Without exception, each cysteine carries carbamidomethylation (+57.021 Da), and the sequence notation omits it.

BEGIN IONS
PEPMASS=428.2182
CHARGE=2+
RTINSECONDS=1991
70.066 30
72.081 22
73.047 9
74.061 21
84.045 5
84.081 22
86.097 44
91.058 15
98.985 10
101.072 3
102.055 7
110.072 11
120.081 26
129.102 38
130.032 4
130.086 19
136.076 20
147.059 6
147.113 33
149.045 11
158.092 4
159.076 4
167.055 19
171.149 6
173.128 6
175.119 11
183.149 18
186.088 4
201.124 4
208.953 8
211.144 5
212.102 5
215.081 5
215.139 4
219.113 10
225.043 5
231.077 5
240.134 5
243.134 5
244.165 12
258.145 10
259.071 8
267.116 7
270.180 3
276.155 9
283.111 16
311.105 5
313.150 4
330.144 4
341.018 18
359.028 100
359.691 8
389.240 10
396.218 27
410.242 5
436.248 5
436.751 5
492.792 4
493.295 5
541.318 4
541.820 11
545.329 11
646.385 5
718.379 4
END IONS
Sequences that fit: {"M(ox)YGVLEK": "very strong"}
Monoisotopic mass: 854.4208 Da
Precursor mass error: +1.2 ppm
Cleavages seen: 4 of 6
Measured neutral mass: 854.422 Da
Residues whose order the peaks leave open: M1-Y2, G3-V4
Assignments: 147.113 y1 +K, 276.155 y2 +E, 389.240 y3 +L, 545.329 y5 +GV, 311.105 b2 +M(ox)Y, 129.102 y1-18, 130.086 y1-17, 258.145 y2-18, 283.111 a2, 396.218 precursor-64^2, 270.180 int GVL, 72.081 V immonium, 84.045 E-18 immonium, 84.081 K-17 immonium, 86.097 L/I immonium, 102.055 E immonium, 136.076 Y immonium

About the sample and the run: Digestion was done with trypsin. Acquisition: HCD on Q Exactive HF-X.